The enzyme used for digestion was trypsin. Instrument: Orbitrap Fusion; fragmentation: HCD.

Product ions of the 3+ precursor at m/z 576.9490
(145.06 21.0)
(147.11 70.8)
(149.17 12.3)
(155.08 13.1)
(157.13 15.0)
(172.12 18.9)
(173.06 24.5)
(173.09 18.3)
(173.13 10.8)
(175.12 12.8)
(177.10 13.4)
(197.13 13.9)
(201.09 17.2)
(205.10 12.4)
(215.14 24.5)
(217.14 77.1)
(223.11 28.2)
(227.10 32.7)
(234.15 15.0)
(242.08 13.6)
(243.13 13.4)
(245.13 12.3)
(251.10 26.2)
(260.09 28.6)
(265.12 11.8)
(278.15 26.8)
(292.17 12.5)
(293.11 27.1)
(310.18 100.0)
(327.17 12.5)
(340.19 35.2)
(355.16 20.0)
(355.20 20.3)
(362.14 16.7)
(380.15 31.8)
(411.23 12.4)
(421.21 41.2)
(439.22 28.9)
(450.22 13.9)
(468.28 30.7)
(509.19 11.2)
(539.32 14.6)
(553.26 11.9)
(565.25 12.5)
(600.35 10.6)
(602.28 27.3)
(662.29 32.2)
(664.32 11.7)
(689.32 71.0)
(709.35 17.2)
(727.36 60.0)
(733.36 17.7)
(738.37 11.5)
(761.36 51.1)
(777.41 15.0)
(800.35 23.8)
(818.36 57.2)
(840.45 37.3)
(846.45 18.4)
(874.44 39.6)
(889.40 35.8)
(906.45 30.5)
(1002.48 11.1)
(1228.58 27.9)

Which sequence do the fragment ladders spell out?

Precursor: m/z 576.9490; charge: 3+; neutral mass: 1727.825 Da.

The y series is read from the C-terminus and starts from water plus a proton (19.018):
y1 147.11: +128.09 = K
y2 310.18: +163.07 = Y
y3 439.22: +129.04 = E
y4 602.28: +163.06 = Y
y5 689.32: +87.04 = S
y6 818.36: +129.04 = E
y7 889.40: +71.04 = A
y8 1002.48: +113.08 = L/I
y10 1228.58: +226.10 = a mass that would fit E + P
Between the last y ion and the whole peptide (MH+): 500.25 = a stretch of undetermined residues

The b series is read from the N-terminus and starts from a proton (1.007):
b2 173.06: +172.05 = a mass that would fit D + G
b3 260.09: +87.03 = S
b ion 727.36: +467.27 = a stretch of undetermined residues
b ion 840.45: +113.09 = L/I

Given the precursor mass, the b ion at 260.09 and the y ion at 1228.58 break bonds that are 241.17 apart: a mass that would fit K + L/I

From these steps alone: {172.05}S{241.17}{226.10}LAESYEYK. Each L may be isoleucine.

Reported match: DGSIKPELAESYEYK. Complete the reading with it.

172.05: DG, 172.048 by calculation
241.17: IK, 241.179 by calculation
226.10: PE, 226.095 by calculation
The whole peptide comes to 1727.825 Da, against 1727.825 measured.

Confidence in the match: 99%
Fragment ions:
m/z 145.06: a2
m/z 147.11: y1
m/z 173.06: b2
m/z 173.09: AE-28 internal
m/z 201.09: AE internal
m/z 215.14: EL-28 internal
m/z 223.11: SY-28 internal
m/z 227.10: PE internal
m/z 242.08: b3-18
m/z 243.13: EL internal
m/z 251.10: SY internal
m/z 260.09: b3
m/z 265.12: YE-28 internal
m/z 292.17: y2-18
m/z 293.11: YE internal
m/z 310.18: y2
m/z 340.19: PEL internal
m/z 355.16: b4-18
m/z 355.20: KPE internal
m/z 362.14: ESY-18 internal
m/z 380.15: ESY internal
m/z 411.23: PELA internal
m/z 421.21: y3-18
m/z 439.22: y3
m/z 468.28: IKPE internal
m/z 509.19: ESYE internal
m/z 602.28: y4
m/z 689.32: y5
m/z 709.35: b7-18
m/z 727.36: b7
m/z 800.35: y6-18
m/z 818.36: y6
m/z 840.45: b8
m/z 889.40: y7
m/z 1002.48: y8
m/z 1228.58: y10